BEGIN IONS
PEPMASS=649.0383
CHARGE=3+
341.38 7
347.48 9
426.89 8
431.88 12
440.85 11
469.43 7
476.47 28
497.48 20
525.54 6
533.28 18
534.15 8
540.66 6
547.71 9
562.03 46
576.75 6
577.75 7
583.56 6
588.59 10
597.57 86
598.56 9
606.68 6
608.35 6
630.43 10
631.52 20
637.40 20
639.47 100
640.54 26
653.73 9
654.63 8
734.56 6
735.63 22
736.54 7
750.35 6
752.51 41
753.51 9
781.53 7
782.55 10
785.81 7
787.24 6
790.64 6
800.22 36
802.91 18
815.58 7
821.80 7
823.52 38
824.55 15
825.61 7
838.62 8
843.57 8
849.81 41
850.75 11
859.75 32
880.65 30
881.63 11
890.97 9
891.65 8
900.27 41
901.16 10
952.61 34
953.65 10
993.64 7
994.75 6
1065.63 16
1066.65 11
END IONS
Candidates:
- AGVIKPQSVIEALYEVTK (confidence 0.99)
PTMs: none
Intensity explained: 74%
Annotated peaks: 639.47 y5, 597.57 b12++, 562.03 b11++, 849.81 b16++, 752.51 y6, 900.27 b17++, 823.52 y7, 800.22 b15++, 952.61 y8, 859.75 y15++, 880.65 b9, 476.47 y4, 640.54 y5 iso1, 735.63 b14++, 497.48 b10++, 533.28 y9++, 802.91 y14++, 1065.63 y9, 824.55 y7 iso1, 431.88 b9-H2O++, 881.63 b9 iso1, 1066.65 y9 iso1, 440.85 b9++, 588.59 b12-H2O++, 953.65 y8 iso1, 753.51 y6 iso1, 781.53 b8, 341.38 b4, 993.64 b10, 469.43 b5, 734.56 y6-H2O

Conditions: The study covers Bathymodiolus thermophilus and Bathymodiolus azoricus. Sample conditions: material: gill tissue. Peptides were generated by digestion with trypsin. MS2 resolution: low (0.5 m/z tolerance).